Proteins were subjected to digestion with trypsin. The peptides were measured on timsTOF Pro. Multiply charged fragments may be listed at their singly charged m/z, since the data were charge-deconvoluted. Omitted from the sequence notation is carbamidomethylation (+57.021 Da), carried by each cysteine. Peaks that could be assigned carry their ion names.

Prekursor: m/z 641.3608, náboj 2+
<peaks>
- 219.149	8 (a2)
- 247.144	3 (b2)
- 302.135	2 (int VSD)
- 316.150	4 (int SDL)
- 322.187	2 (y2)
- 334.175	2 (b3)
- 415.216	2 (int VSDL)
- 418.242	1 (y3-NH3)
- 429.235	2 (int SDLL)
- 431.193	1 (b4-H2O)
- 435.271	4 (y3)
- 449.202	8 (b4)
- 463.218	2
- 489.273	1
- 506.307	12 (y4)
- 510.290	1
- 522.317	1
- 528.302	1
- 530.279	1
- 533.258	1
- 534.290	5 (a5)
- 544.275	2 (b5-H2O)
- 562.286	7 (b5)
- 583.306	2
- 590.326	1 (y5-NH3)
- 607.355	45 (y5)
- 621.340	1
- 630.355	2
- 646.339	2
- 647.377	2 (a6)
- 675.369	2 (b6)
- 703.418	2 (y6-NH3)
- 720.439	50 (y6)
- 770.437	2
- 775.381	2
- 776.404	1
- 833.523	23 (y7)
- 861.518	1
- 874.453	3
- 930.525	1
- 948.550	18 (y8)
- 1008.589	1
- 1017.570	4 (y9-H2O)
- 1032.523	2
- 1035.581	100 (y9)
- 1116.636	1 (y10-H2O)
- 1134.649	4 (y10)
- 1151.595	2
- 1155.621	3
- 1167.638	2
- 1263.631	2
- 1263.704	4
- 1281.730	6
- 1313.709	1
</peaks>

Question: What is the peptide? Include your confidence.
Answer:
  FVSDLLTALFR | 0.99

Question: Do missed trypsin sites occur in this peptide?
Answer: It has none.

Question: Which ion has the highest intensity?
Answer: Identity of m/z 1035.581: y9 - the last 9 residues (SDLLTALFR), charge 1+.

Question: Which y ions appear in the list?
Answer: y2, y3, y4, y5, y6, y7, y8, y9 and y10.

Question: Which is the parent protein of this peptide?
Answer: Fanconi anemia group I protein homolog (Fanci, Q8K368), residues 808 to 818.